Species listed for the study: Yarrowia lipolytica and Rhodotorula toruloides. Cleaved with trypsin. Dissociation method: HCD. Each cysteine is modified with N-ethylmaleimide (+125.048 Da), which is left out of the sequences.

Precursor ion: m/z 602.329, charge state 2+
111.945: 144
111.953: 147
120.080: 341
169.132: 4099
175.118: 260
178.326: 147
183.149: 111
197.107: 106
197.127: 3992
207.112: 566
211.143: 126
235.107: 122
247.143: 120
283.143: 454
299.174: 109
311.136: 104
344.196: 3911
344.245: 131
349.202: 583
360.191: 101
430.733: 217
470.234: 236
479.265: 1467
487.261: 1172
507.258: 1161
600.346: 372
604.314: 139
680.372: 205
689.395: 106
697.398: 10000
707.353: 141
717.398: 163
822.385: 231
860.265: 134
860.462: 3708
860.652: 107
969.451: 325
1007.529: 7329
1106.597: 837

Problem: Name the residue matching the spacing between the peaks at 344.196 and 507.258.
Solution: The step is 163.062; tyrosine (Y) has residue mass 163.063 and matches it.

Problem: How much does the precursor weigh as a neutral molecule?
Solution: Computed: 1202.643 Da. Method: (m/z − 1.00728) × 2.

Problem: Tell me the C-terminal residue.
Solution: Arginine [R].

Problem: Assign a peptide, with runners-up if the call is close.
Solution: {"PVFYPLPSQR": 0.99}

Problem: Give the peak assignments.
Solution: 120.080 is imm. F | 169.132 is a2+ | 175.118 is y1+ | 183.149 is internal-PL-CO | 197.127 is b2+ | 211.143 is internal-PL | 247.143 is internal-VF | 283.143 is internal-FY-CO | 311.136 is internal-FY | 344.196 is b3+ | 349.202 is y6++ | 430.733 is y7++ | 470.234 is y4-NH3+ | 479.265 is a4+ | 487.261 is y4+ | 507.258 is b4+ | 600.346 is y5+ | 604.314 is b5+ | 680.372 is y6-NH3+ | 689.395 is a6+ | 697.398 is y6+ | 717.398 is b6+ | 860.462 is y7+ | 1007.529 is y8+ | 1106.597 is y9+

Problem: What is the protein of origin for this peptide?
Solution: Putative membrane protein (FGENESH: predicted gene_3.370, A0A0K3CAY7, Rhodotorula toruloides), residues 110 to 119 (shared; other genes: 1).